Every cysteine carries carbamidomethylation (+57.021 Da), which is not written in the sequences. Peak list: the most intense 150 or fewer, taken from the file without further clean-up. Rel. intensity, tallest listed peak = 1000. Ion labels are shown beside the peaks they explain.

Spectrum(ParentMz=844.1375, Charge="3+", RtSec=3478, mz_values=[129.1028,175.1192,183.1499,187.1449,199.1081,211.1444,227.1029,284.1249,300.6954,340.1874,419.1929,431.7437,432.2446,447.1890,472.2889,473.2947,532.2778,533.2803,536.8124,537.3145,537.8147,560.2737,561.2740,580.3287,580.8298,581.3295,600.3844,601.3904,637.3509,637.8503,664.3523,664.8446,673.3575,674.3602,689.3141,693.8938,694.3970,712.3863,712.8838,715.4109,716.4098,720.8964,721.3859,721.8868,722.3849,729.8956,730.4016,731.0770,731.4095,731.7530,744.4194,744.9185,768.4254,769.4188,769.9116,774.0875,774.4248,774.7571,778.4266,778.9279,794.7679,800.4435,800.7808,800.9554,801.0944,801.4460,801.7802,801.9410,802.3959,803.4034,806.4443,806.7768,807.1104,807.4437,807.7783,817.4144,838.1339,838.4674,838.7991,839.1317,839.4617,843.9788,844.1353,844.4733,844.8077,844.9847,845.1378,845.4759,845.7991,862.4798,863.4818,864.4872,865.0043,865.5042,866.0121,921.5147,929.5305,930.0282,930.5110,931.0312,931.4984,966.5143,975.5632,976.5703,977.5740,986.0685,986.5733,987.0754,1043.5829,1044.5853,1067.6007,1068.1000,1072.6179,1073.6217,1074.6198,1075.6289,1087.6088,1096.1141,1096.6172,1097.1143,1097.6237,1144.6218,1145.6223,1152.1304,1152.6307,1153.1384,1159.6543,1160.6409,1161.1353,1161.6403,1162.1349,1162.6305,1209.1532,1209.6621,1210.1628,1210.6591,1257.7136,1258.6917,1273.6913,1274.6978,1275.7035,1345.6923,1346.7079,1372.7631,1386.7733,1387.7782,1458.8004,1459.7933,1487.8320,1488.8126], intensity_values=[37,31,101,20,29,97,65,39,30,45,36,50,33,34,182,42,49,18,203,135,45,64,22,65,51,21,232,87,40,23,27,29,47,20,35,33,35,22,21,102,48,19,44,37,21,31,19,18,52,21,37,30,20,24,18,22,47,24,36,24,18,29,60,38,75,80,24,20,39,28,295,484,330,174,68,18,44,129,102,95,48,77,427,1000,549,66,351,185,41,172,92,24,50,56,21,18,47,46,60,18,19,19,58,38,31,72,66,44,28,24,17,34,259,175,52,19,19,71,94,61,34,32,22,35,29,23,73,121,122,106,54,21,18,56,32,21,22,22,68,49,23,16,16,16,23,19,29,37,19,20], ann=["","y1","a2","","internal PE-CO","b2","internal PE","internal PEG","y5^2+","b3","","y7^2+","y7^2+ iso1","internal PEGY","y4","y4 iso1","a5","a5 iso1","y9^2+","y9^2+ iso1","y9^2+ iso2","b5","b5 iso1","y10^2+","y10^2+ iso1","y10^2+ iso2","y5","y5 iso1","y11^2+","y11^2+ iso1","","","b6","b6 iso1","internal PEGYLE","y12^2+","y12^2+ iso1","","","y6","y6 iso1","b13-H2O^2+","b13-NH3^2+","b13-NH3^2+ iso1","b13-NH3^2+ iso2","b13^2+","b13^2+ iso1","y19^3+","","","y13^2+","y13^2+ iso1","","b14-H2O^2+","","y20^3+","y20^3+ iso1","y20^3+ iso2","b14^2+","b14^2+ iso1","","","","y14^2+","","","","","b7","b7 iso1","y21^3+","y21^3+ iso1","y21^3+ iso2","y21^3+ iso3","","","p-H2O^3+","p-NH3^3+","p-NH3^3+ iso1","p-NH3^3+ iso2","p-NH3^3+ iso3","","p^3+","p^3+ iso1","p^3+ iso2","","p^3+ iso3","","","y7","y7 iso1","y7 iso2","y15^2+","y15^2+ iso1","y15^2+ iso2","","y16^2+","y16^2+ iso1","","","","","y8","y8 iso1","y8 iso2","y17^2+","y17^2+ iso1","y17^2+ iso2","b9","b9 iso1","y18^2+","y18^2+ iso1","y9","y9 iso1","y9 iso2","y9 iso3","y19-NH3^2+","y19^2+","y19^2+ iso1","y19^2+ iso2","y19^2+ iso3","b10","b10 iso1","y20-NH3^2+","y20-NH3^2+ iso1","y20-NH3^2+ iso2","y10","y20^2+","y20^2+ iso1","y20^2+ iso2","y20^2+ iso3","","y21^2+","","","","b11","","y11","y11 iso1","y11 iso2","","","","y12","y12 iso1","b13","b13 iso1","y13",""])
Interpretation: LPEGYLEKLTLNSPIFDKPLSR (99%)
Mods: none
Monoisotopic mass: 2529.3843 Da
Mass error: +2.5 ppm
Share of listed intensity explained: 87%
Bond coverage: 19 of 21
Species: Homo sapiens
Measured neutral mass: 2529.391 Da

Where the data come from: organism=Homo sapiens. The digesting enzyme was trypsin. MS2 fragmentation method: HCD.